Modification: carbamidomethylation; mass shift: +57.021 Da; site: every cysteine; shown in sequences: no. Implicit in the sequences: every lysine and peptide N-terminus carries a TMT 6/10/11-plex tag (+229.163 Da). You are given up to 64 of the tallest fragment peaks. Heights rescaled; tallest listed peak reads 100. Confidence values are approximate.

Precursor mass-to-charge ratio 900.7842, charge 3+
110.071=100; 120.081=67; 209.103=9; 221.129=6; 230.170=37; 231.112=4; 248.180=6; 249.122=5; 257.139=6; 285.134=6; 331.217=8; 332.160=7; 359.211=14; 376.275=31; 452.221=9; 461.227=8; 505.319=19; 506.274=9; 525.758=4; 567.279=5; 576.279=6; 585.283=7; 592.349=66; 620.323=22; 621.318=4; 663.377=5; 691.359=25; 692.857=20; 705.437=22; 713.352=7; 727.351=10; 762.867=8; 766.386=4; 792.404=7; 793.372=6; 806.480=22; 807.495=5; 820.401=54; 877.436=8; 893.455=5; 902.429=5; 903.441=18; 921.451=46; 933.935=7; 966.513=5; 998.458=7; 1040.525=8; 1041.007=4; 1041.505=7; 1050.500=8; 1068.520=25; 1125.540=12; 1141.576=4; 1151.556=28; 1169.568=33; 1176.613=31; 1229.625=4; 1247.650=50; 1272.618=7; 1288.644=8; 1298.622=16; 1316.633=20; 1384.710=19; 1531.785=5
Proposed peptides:
- EFNAETFTFHAD(-h2o)ICTLSEK (0.90)
PTMs: dehydration on D12
Molecular formula: C116[13C]8H184N26[15N]2O37S
Calculated mass: 2699.3307 Da
Mass error: +0.0 ppm
Explained intensity: 87%
Bond coverage: 16 of 18
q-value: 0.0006
Protein match: Albumin (ALB, P02768)
Order not shown by the fragments: F2-N3, D12-I13
Identified fragments: 110.07 [immonium H], 120.08 [immonium F], 592.35 [y3+], 820.40 [b5+], 1247.65 [y9+], 921.45 [b6+], 230.17 [whole tag], 1169.57 [b8+], 376.28 [y1+], 1176.61 [y8+], 1151.56 [b8-H2O+], 1068.52 [b7+], 691.36 [b4+], 705.44 [y4+], 620.32 [b3+], 806.48 [y5+], 1316.63 [b9+], 692.86 [y10++], 1384.71 [y10+], 505.32 [y2+], 903.44 [b6-H2O+], 1298.62 [b9-H2O+], 359.21 [b1+], 727.35 [b10++], 209.10 [int HA], 1040.53 [a7+], 1288.64 [a9+], 762.87 [b11++], 1050.50 [b7-H2O+], 331.22 [a1+], 1041.51 [y16++ isotope], 998.46 [b15++], 792.40 [a5+], 285.13 [int FH], 257.14 [int FH-CO], 221.13 [int TF-CO], 893.46 [a6+], 966.51 [y6+], 249.12 [int TF], 1531.79 [y11+], 1141.58 [a8+], 231.11 [int TF-H2O], 1041.01 [y16++], 766.39 [y11++]

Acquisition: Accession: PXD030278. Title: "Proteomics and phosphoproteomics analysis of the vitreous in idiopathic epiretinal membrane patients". The sample originates from Homo sapiens. Recorded for this sample: material: vitreous humor. Proteolytic enzyme: trypsin. Tandem mass spectra were obtained on Orbitrap Exploris 480 by means of HCD fragmentation.